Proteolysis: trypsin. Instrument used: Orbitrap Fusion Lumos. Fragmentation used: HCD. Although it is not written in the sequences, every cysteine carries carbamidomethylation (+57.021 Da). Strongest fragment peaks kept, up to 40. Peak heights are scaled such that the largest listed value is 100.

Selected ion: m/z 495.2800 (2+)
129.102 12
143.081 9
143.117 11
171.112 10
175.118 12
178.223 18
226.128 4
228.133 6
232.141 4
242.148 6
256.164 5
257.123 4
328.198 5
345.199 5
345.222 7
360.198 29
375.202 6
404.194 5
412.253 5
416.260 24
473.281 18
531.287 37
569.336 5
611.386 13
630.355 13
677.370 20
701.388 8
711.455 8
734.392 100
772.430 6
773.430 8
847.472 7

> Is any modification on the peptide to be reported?
No, none.

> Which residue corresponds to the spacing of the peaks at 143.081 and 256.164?
The residue matching the gap of 113.083 is leucine or isoleucine (L/I), residue mass 113.084.

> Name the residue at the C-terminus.
Arginine, R.

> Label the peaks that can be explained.
m/z 143.081: b2
m/z 143.117: IG-CO internal
m/z 171.112: IG internal
m/z 175.118: y1
m/z 228.133: IGG internal
m/z 232.141: y2
m/z 242.148: AIG internal
m/z 256.164: b3
m/z 360.198: y4
m/z 375.202: IGGF internal
m/z 473.281: y5
m/z 630.355: b7
m/z 677.370: y7
m/z 734.392: y8
m/z 847.472: y9

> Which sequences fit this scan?
AAIGGFIGAGR
How sure: almost certain, 99%